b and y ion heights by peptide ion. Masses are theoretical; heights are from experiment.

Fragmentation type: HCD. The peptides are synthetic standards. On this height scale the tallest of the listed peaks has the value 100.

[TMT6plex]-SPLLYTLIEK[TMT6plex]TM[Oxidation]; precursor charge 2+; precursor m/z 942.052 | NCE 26
mz=317.202 int=100 b1
mz=527.339 int=11 b3
mz=624.359 int=29 y3
mz=640.423 int=46 b4
mz=753.401 int=29 y4
mz=783.954 int=31 y11^2+
mz=803.486 int=27 b5
mz=809.005 int=58 b10^2+
mz=859.529 int=66 b11^2+
mz=866.485 int=18 y5
mz=904.534 int=14 b6
mz=979.570 int=10 y6
mz=1017.618 int=16 b7
mz=1080.617 int=20 y7
mz=1130.702 int=18 b8
mz=1243.681 int=18 y8
mz=1259.745 int=7 b9
mz=1566.901 int=12 y11

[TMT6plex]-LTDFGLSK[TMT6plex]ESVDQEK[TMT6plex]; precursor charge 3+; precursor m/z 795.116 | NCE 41
mz=343.254 int=56 b1
mz=376.276 int=62 y1
mz=444.302 int=18 b2
mz=505.318 int=20 y2
mz=559.329 int=100 b3
mz=633.377 int=51 y3
mz=660.900 int=5 b8^2+
mz=706.397 int=13 b4
mz=710.906 int=3 y8^2+
mz=725.421 int=10 b9^2+
mz=748.404 int=20 y4
mz=754.422 int=5 y9^2+
mz=763.419 int=23 b5
mz=768.937 int=7 b10^2+
mz=810.964 int=2 y10^2+
mz=818.472 int=2 b11^2+
mz=839.475 int=5 y11^2+
mz=847.472 int=7 y5
mz=875.985 int=15 b12^2+
mz=876.503 int=25 b6
mz=913.009 int=8 y12^2+
mz=934.504 int=15 y6
mz=940.014 int=2 b13^2+
mz=963.535 int=6 b7
mz=970.522 int=2 y13^2+
mz=1004.536 int=3 b14^2+
mz=1021.046 int=3 y14^2+
mz=1063.547 int=8 y7
mz=1420.805 int=1 y8
mz=1507.837 int=2 y9

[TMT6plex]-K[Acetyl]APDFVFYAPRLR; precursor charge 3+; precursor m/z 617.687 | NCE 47
mz=175.119 int=32 y1
mz=200.642 int=6 b1^2+
mz=236.160 int=4 b2^2+
mz=271.182 int=11 y4^2+
mz=284.686 int=1 b3^2+
mz=288.203 int=9 y2
mz=306.701 int=5 y5^2+
mz=342.200 int=5 b4^2+
mz=388.232 int=4 y6^2+
mz=400.276 int=88 b1
mz=461.767 int=5 y7^2+
mz=471.313 int=99 b2
mz=511.301 int=3 y8^2+
mz=541.357 int=10 y4
mz=568.366 int=2 b3
mz=584.835 int=5 y9^2+
mz=612.394 int=9 y5
mz=683.393 int=100 b4
mz=690.875 int=2 y11^2+
mz=726.393 int=1 y12^2+
mz=775.457 int=8 y6
mz=830.461 int=26 b5
mz=922.526 int=8 y7
mz=929.529 int=6 b6
mz=1021.594 int=2 y8
mz=1076.598 int=1 b7
mz=1168.663 int=1 y9

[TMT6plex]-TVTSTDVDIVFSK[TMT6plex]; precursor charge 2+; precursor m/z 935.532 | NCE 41
mz=331.218 int=98 b1
mz=376.276 int=49 y1
mz=430.286 int=55 b2
mz=463.308 int=56 y2
mz=531.334 int=39 b3
mz=610.376 int=52 y3
mz=618.366 int=19 b4
mz=670.369 int=7 y10^2+
mz=709.445 int=28 y4
mz=719.414 int=12 b5
mz=822.529 int=18 y5
mz=834.441 int=74 b6
mz=933.509 int=14 b7
mz=937.556 int=10 y6
mz=1036.624 int=8 y7
mz=1048.536 int=100 b8
mz=1151.651 int=2 y8
mz=1161.620 int=18 b9
mz=1252.699 int=2 y9
mz=1260.688 int=6 b10
mz=1339.731 int=2 y10
mz=1440.778 int=3 y11

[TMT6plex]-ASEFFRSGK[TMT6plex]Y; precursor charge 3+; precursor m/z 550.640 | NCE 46
mz=182.081 int=3 y1
mz=301.207 int=20 b1
mz=388.239 int=28 b2
mz=420.250 int=1 y5^2+
mz=484.264 int=5 b6^2+
mz=493.785 int=2 y6^2+
mz=517.282 int=100 b3
mz=539.339 int=8 y2
mz=556.290 int=1 b8^2+
mz=567.319 int=3 y7^2+
mz=596.361 int=19 y3
mz=631.840 int=1 y8^2+
mz=664.350 int=42 b4
mz=675.356 int=3 y9^2+
mz=683.393 int=37 y4
mz=811.419 int=9 b5
mz=1111.573 int=4 b8